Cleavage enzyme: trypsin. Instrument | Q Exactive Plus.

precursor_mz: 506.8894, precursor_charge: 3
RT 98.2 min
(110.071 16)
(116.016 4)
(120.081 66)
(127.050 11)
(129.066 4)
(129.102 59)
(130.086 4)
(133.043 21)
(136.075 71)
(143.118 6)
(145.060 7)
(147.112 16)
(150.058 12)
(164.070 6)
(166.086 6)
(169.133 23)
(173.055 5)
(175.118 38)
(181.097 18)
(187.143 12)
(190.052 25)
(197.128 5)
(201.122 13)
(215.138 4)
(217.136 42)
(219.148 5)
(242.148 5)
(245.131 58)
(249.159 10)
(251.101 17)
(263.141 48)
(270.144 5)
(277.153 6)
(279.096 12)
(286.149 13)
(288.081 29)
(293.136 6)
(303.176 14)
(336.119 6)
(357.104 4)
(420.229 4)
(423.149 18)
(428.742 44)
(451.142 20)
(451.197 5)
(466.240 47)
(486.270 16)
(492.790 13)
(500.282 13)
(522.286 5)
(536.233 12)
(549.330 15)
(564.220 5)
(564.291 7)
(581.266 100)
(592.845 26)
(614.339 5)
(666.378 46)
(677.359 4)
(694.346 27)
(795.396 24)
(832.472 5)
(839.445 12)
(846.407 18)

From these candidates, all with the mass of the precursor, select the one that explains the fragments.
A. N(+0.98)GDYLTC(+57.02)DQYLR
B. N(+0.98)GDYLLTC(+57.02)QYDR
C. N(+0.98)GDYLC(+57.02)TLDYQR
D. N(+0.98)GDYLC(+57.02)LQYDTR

Option C: N(+0.98)GDYLC(+57.02)TLDYQR. Matching the b and y ions to the spectrum gives 6 for A, 6 for B, 9 for C and 6 for D.

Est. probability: 98%
Identified fragments:
133.04,imm. C(cam)
136.08,imm. Y
145.06,a2
173.06,b2
175.12,y1
286.15,y2-NH3
288.08,b3
303.18,y2
336.12,int GDY
423.15,a4
451.14,b4
466.24,y3
581.27,y4
694.35,y5
795.40,y6